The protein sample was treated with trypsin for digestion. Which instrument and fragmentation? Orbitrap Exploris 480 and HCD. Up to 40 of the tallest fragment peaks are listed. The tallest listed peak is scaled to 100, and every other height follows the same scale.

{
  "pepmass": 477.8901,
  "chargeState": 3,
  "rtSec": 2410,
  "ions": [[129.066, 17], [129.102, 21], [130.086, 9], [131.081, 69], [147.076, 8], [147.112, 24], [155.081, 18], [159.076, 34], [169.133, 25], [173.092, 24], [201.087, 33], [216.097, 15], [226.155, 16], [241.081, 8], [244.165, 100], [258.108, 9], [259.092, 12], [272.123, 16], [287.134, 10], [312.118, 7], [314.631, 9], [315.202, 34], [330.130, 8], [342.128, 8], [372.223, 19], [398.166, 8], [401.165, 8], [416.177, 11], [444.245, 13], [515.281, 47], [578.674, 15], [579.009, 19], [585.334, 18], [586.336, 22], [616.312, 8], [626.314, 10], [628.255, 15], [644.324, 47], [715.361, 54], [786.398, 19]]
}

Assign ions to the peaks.
| m/z | ion |
|---|---|
| 147.11 | y1 +K |
| 244.17 | y2 +P |
| 315.20 | y3 +A |
| 444.25 | y4 +E |
| 515.28 | y5 +A |
| 644.32 | y6 +E |
| 715.36 | y7 +A |
| 786.40 | y8 +A |
| 159.08 | b2 +SA |
| 216.10 | b3 +G |
| 287.13 | b4 +A |
| 416.18 | b5 +E |
| 129.10 | y1-H2O |
| 130.09 | y1-NH3 |
| 226.16 | y2-H2O |
| 626.31 | y6-H2O |
| 398.17 | b5-H2O |
| 628.26 | b7-H2O |
| 131.08 | a2 |
| 129.07 | internal AG |
| 155.08 | internal TA-H2O |
| 173.09 | internal TA |
| 201.09 | internal AE |
| 241.08 | internal EE-H2O |
| 258.11 | internal GAE |
| 259.09 | internal EE |
| 272.12 | internal AAE |
| 312.12 | internal AEE-H2O |
| 330.13 | internal AEE |
| 401.17 | internal AEAE |

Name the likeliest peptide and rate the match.
SAGAEETAAEAEAPK
Match confidence: almost certain

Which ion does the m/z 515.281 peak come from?
For m/z 515.281, the assignment is y5: the last 5 residues (AEAPK), charge 1+.

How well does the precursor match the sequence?
The m/z should be 477.8914 in theory, so the error is -2.8 ppm.

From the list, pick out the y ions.
y1, y2, y3, y4, y5, y6, y7 and y8.